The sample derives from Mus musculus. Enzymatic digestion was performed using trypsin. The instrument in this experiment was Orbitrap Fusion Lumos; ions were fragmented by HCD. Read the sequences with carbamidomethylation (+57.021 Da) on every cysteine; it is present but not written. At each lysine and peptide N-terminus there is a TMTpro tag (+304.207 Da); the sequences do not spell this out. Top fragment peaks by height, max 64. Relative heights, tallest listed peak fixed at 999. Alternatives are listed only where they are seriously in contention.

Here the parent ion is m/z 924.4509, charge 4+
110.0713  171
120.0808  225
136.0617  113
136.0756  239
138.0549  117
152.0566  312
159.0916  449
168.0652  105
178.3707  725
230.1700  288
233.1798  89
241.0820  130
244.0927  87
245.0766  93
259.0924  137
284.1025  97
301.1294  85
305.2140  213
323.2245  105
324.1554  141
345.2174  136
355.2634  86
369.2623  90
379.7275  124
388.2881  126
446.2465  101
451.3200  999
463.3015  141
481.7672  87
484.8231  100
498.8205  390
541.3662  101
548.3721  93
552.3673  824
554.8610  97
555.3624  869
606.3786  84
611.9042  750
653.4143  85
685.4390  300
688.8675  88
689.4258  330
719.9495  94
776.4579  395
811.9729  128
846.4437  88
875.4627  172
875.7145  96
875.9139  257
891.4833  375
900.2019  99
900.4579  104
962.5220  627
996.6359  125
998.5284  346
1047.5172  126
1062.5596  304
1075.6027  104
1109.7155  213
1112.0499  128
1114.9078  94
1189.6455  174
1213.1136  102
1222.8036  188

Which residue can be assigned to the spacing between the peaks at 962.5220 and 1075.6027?
Delta = 113.0807; match: leucine or isoleucine (L/I) (residue mass 113.0841).

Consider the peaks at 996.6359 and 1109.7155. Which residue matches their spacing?
For a gap of 113.0796, the match is leucine or isoleucine (L/I), with residue mass 113.0841.

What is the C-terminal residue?
Lysine (K)

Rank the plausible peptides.
#1 KTSALLFS[Phospho]S[Phospho]DEEDQWNIADSHTK [0.99]

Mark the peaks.
451.3200 → y1
555.3624 → b5²⁺
552.3673 → y2
611.9042 → b6²⁺
962.5220 → y6
159.0916 → immonium W
776.4579 → y4
498.8205 → b4²⁺
891.4833 → y5
689.4258 → y3
685.4390 → b7²⁺
120.0808 → immonium F
305.2140 → cleaved tag
1109.7155 → b5
1222.8036 → b6
1189.6455 → y8
110.0713 → immonium H
463.3015 → b3²⁺
259.0924 → int(EE)
345.2174 → y3²⁺
241.0820 → int(EE-H2O)
1047.5172 → b13-H3PO4²⁺
996.6359 → b4
379.7275 → y4-H2O²⁺
1075.6027 → y7
446.2465 → y5²⁺
719.9495 → b8-H3PO4²⁺
245.0766 → int(DE)
369.2623 → b1²⁺
481.7672 → y6²⁺
244.0927 → int(DQ)
301.1294 → int(WN)

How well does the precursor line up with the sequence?
The theoretical value, m/z 924.4519, yields a relative error of -1.1 ppm.